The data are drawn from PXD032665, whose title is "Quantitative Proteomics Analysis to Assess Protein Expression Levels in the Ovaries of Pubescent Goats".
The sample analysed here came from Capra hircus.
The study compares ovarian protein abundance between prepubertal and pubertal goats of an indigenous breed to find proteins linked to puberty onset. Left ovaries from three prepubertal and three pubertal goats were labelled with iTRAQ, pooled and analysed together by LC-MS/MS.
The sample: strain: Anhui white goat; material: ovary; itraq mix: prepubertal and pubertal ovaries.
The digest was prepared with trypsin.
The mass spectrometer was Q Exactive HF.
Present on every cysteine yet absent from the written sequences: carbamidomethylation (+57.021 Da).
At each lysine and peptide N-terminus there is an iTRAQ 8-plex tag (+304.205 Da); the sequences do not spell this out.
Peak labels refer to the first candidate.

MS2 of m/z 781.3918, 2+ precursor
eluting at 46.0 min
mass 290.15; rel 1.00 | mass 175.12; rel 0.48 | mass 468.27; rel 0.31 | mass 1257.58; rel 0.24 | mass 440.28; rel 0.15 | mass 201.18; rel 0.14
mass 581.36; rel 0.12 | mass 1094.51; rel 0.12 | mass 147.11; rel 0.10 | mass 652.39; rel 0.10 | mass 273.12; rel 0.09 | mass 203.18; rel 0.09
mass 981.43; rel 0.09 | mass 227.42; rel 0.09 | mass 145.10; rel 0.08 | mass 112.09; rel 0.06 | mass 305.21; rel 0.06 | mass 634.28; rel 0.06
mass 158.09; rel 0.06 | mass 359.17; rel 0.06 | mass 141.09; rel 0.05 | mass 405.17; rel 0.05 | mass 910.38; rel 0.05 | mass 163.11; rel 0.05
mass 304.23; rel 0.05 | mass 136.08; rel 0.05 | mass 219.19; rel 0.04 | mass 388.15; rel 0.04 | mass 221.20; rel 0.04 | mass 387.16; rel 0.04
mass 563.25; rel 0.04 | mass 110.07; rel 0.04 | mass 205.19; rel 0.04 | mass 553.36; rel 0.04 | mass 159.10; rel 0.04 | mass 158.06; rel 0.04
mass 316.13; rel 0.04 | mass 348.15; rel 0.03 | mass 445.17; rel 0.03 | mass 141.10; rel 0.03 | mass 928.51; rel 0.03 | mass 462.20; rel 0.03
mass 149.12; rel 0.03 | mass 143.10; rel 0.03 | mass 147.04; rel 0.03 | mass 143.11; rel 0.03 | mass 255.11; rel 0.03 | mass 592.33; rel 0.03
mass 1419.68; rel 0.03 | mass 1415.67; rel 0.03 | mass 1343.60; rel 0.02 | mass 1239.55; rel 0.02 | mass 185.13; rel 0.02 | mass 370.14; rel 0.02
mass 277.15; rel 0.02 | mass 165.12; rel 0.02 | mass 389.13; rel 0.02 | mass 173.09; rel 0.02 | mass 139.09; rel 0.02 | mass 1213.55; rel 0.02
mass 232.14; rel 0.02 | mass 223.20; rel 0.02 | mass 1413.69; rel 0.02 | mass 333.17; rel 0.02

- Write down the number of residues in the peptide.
  Peptide length = 11 residues.

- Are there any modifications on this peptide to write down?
  Yes, this peptide carries deamidation on N9.

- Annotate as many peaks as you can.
  * 112.09 = immonium R-NH3
* 136.08 = immonium Y
* 158.09 = y1-NH3
* 173.09 = internal AT
* 175.12 = y1
* 185.13 = internal LA
* 273.12 = y2-NH3
* 290.15 = y2
* 348.15 = internal AEF
* 387.16 = y3-H2O
* 388.15 = y3-NH3
* 389.13 = internal TGN(+0.98)D
* 405.17 = y3
* 440.28 = a1
* 445.17 = y4-NH3
* 462.20 = y4
* 468.27 = b1
* 553.36 = a2
* 563.25 = y5
* 581.36 = b2
* 634.28 = y6
* 652.39 = b3
* 910.38 = y8
* 928.51 = b5
* 981.43 = y9
* 1094.51 = y10

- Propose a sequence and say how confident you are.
  YLAEFATGN(+0.98)DR
Confidence in the match: 99%
Next best: none

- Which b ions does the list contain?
  b1, b2, b3 and b5.

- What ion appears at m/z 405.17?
  m/z 405.17 represents y3, namely the last 3 residues (NDR), charge 1+.